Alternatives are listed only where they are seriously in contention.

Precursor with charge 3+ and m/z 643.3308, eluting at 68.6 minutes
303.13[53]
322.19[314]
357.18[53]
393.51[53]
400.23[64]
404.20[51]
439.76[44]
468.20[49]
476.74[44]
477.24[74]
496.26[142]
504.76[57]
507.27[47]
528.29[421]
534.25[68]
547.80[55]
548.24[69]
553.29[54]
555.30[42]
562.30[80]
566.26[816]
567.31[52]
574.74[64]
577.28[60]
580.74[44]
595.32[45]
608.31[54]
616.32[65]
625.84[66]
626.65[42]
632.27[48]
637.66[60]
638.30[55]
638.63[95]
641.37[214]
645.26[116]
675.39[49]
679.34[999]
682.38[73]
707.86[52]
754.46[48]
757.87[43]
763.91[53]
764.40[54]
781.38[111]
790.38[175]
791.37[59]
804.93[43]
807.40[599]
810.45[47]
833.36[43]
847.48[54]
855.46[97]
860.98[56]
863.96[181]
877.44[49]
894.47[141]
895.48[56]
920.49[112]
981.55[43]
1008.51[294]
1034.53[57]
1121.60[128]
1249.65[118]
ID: SNTIVHELNLQIEDFR
Certainty: confident, 99%
Modifications: none
Monoisotopic mass: 1926.9799 Da
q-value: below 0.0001
Order taken from the database: S1-N2, I4-E7, E13-D14
Ion assignments: b3 (303.13) | y2 (322.19) | internal ELN (357.18) | y6^2 (404.20) | b9^2 (504.76) | y4-H2O (548.24) | y4 (566.26) | b11-H2O^2 (616.32) | parent-NH3^3 (637.66) | y5 (679.34) | b7 (781.38) | y6-NH3 (790.38) | y13-NH3^2 (804.93) | y6 (807.40) | y14^2 (863.96) | b15^2 (877.44) | b8 (894.47) | y7 (920.49) | b9 (1008.51) | y8 (1034.53) | b10 (1121.60) | b11 (1249.65)

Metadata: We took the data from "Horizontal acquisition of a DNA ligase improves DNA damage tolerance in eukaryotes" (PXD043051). This one is from Adineta vaga. The sample: material: whole animal soluble protein extract. Digestion protease: trypsin. MS/MS acquired on timsTOF Pro.